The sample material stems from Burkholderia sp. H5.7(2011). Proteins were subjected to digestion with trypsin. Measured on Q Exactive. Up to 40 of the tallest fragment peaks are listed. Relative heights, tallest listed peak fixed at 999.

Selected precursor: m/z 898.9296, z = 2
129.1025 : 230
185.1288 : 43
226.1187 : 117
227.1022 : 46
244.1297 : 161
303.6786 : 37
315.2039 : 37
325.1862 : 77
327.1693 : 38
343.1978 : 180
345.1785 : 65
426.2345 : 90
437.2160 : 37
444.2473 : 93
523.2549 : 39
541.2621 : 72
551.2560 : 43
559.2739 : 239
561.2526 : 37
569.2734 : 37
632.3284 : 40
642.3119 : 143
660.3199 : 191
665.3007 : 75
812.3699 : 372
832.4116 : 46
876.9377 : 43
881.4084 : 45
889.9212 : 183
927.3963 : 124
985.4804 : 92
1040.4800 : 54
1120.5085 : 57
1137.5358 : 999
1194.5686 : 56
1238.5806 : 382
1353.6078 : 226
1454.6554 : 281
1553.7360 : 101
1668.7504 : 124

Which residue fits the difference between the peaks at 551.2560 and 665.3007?
That is a gap of 114.0447, so it matches asparagine (N) (residue mass 114.0429).

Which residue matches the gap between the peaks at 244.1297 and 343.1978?
It works out to 99.0681, which fits valine (V) (residue mass 99.0684).

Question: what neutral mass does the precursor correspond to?
Mass (neutral) 1795.845 Da, computed as (m/z − 1.00728) × 2.

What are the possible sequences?
KDVTDTPLDFNNFRD
Certainty: near certain, 99%

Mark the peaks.
226.12 [b_2-H2O], 227.10 [b_2-NH3], 244.13 [b_2], 315.20 [a_3], 325.19 [b_3-H2O], 343.20 [b_3], 426.23 [b_4-H2O], 437.22 [y_3], 444.25 [b_4], 541.26 [b_5-H2O], 551.26 [y_4], 559.27 [b_5], 569.27 [y_9^2+], 632.33 [a_6], 642.31 [b_6-H2O], 660.32 [b_6], 665.30 [y_5], 812.37 [y_6], 832.41 [b_14^2+], 889.92 [precursor-H2O^2+], 927.40 [y_7], 985.48 [b_9], 1040.48 [y_8], 1120.51 [y_9-NH3], 1137.54 [y_9], 1238.58 [y_10], 1353.61 [y_11], 1454.66 [y_12], 1553.74 [y_13], 1668.75 [y_14]

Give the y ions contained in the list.
y3, y4, y5, y6, y7, y8, y9, y10, y11, y12, y13 and y14.

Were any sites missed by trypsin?
n = 2; after K1 and R14.